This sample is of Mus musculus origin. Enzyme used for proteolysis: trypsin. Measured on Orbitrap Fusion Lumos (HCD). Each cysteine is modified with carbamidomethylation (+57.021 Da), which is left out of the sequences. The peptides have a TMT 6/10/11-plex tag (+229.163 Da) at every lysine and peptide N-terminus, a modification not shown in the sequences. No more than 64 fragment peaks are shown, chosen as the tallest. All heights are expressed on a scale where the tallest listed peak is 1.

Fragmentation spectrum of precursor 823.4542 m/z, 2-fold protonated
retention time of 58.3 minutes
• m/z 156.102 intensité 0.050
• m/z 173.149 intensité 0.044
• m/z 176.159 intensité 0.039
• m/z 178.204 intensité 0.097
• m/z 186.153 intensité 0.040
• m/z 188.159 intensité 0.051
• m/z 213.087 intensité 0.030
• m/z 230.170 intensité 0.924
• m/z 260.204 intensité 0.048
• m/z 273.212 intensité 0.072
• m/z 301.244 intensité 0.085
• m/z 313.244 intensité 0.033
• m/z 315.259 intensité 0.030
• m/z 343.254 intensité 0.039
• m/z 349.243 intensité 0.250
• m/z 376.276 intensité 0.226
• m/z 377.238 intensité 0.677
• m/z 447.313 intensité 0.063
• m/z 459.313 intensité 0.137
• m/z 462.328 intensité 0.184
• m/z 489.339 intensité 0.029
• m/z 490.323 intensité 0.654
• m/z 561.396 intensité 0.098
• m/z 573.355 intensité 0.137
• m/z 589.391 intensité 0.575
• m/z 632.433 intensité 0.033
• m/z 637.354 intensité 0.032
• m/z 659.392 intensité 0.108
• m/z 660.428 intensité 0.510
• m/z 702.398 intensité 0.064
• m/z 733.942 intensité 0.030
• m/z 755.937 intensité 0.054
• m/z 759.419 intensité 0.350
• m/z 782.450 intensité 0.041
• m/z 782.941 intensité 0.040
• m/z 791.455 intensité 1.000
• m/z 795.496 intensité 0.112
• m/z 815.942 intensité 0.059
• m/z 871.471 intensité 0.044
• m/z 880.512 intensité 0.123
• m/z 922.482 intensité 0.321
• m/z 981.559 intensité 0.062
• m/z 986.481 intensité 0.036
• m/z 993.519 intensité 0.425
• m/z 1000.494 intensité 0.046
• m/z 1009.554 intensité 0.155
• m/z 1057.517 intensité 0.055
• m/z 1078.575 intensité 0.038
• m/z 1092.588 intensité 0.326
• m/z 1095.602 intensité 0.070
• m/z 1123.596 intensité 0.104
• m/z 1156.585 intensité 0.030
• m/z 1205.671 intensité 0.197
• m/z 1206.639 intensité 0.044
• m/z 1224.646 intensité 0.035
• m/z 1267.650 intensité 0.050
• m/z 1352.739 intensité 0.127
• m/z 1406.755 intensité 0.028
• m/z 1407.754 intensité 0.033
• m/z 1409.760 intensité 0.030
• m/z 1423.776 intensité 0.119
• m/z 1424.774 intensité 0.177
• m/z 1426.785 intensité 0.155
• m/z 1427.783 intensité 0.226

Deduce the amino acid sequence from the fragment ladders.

Since the precursor at m/z 823.4542 has charge 2+, its neutral mass is 1644.894 Da.

y series, C-terminal end first, starting from the mass of water plus a proton (19.018):
y1 376.276: +357.258 = K(+229.16)
y3 637.354: +261.078 = a gap consistent with C(+57.02) + T, or M(+15.99) + N
y ion 986.481: +349.127 = a gap consistent with W + Y
y ion 1057.517: +71.036 = A
y ion 1156.585: +99.068 = V
Remaining mass between the last y ion and MH+: 489.32 = a gap consistent with F + L/I, after taking off the terminal +229.16

b ladder (N-terminus first), start = proton (1.007):
b1 377.238: +376.231 = F with the terminal +229.16
b2 490.323: +113.085 = L/I
b3 589.391: +99.068 = V
b4 660.428: +71.037 = A
b6 880.512: +220.084 = a gap consistent with G + Y
b7 1009.554: +129.042 = E
b8 1123.596: +114.042 = N
MH+ - H2O - last b ion: 504.29 = a gap consistent with K(+229.16) + M(+15.99)

From b 1123.596, y 376.276 and the neutral mass: 147.04 = M(+15.99)

From these steps alone: FLVA[220.084]ENM[+15.9949]K. Any L could be I.

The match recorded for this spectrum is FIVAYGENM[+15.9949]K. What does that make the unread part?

The gap of 220.084 is YG, calculated 220.085.
The peptide's calculated mass is 1644.895 Da.

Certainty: secure, 99%
Assigned peaks: {"whole tag": 230.170, "a1": 349.243, "y1": 376.276, "b1": 377.238, "y2-CH4SO": 459.313, "a2": 462.328, "b2": 490.323, "a3": 561.396, "y3-CH4SO": 573.355, "b3": 589.391, "a4": 632.433, "y3": 637.354, "b4": 660.428, "y4-CH4SO": 702.398, "y5-CH4SO": 759.419, "p-CH4SO^2": 791.455, "b6": 880.512, "y6-CH4SO": 922.482, "a7": 981.559, "y6": 986.481, "y7-CH4SO": 993.519, "b7": 1009.554, "y7": 1057.517, "y8-CH4SO": 1092.588, "a8": 1095.602, "b8": 1123.596, "y8": 1156.585, "y9-CH4SO": 1205.671, "b9-CH4SO": 1206.639}